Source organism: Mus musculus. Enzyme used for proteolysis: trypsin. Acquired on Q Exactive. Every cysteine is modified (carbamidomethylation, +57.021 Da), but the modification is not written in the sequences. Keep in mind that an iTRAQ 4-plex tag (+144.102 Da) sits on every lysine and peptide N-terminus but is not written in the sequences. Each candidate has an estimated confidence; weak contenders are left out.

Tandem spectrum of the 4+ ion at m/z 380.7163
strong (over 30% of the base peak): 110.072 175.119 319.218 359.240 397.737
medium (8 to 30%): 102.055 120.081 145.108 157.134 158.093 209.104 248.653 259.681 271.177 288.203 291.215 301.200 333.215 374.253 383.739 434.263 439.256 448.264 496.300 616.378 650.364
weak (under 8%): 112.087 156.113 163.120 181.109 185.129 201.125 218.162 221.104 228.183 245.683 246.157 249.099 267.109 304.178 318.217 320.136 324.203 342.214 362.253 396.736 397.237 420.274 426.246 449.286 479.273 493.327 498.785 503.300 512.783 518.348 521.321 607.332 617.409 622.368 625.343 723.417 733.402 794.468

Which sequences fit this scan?
TKFETEHALR
Estimated probability: 99%

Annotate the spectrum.
110.072 is Imm-H | 175.119 is y1 | 359.240 is y3 | 397.737 is b4++ | 120.081 is Imm-F | 288.203 is y2 | 333.215 is b3++ | 157.134 is internal-AL-CO | 145.108 is tag ion | 102.055 is Imm-E | 496.300 is y4 | 158.093 is y1-NH3 | 439.256 is b5-H2O++ | 259.681 is b2++ | 448.264 is b5++ | 209.104 is internal-HA | 248.653 is y4++ | 271.177 is y2-NH3 | 650.364 is internal-KFET | 185.129 is internal-AL | 249.099 is internal-EH-H2O | 218.162 is a1 | 181.109 is internal-HA-CO | 342.214 is y3-NH3 | 794.468 is b4 | 246.157 is b1 | 512.783 is b6++ | 420.274 is internal-KF | 112.087 is Imm-R-NH3 | 625.343 is y5 | 607.332 is y5-H2O | 267.109 is internal-EH | 479.273 is y4-NH3